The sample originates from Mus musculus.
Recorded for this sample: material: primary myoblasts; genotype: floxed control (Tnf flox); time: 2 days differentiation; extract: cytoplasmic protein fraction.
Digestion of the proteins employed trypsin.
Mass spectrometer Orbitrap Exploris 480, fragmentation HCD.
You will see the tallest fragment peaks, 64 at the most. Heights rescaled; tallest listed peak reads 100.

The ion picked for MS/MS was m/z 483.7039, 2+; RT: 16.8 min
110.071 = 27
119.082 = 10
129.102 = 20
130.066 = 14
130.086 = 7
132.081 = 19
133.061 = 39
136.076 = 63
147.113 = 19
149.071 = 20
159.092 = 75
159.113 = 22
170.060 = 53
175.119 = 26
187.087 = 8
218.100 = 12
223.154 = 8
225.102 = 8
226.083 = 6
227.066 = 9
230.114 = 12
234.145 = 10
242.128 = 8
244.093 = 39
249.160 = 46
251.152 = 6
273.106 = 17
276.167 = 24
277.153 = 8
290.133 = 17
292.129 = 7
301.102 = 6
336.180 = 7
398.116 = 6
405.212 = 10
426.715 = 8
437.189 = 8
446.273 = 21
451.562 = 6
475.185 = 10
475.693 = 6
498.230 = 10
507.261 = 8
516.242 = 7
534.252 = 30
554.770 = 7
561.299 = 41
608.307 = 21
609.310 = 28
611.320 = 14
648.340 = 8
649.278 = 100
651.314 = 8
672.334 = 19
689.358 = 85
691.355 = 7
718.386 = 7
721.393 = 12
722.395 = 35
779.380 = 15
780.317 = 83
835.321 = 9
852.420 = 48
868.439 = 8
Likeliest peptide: WMDEETR
Reliability: 99%
Modifications: none
Formula: C40H59N11O15S
Theoretical neutral mass: 965.3913 Da
Explained intensity: 28%
Backbone bonds with an ion: 6 of 6
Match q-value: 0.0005
Protein's organism: Mus musculus
Measured neutral mass: 965.393 Da
Peak labels: 649.278 (y5), 780.317 (y6), 159.092 (immonium W), 534.252 (y4), 175.119 (y1), 276.167 (y2), 290.133 (a2), 405.212 (y3), 475.185 (parent-NH3²⁺), 516.242 (y4-H2O)
Probably co-isolated: IYQDSALR, charge 2, m/z 483.26; its peaks: 277.153 (b2), 446.273 (y4), 561.299 (y5), 689.358 (y6), 852.420 (y7)